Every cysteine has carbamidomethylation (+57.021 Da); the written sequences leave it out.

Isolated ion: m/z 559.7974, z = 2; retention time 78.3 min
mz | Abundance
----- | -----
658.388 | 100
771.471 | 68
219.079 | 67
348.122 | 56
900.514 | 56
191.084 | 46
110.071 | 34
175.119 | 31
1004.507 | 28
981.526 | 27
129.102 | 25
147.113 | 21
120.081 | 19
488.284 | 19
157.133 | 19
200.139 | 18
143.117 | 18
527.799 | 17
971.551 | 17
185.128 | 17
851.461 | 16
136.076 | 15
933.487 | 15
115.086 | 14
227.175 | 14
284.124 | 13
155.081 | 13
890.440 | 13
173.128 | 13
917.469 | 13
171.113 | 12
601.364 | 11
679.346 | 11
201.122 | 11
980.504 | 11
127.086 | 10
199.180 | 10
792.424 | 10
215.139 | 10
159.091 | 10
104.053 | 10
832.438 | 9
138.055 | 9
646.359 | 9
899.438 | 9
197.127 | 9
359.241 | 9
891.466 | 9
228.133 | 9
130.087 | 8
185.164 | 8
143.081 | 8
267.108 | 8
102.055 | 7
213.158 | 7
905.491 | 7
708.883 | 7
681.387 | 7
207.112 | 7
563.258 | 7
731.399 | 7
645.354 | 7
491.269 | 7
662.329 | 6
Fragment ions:
* 175.119 = y1 +R
* 359.241 = y3 +AL
* 488.284 = y4 +E
* 601.364 = y5 +I
* 658.388 = y6 +G
* 771.471 = y7 +I
* 900.514 = y8 +E
* 971.551 = y9 +A
* 219.079 = b2 +M(+15.99)A
* 348.122 = b3 +E
* 155.081 = b2-CH4SO
* 284.124 = b3-CH4SO
* 191.084 = a2
* 527.799 = precursor-CH4SO++
* 143.117 = internal-IG-CO
* 157.133 = internal-AL-CO
* 171.113 = internal-IG
* 185.128 = internal-AL
* 102.055 = imm. E
* 104.053 = imm. M
Call: M(+15.99)AEIGIEALR - 0.99
Precursor error: +0.1 ppm
Bond coverage: 8 of 9
Observed mass: 1117.580 Da

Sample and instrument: Protease: trypsin. Fragmentation: HCD; instrument: Orbitrap Exploris 480.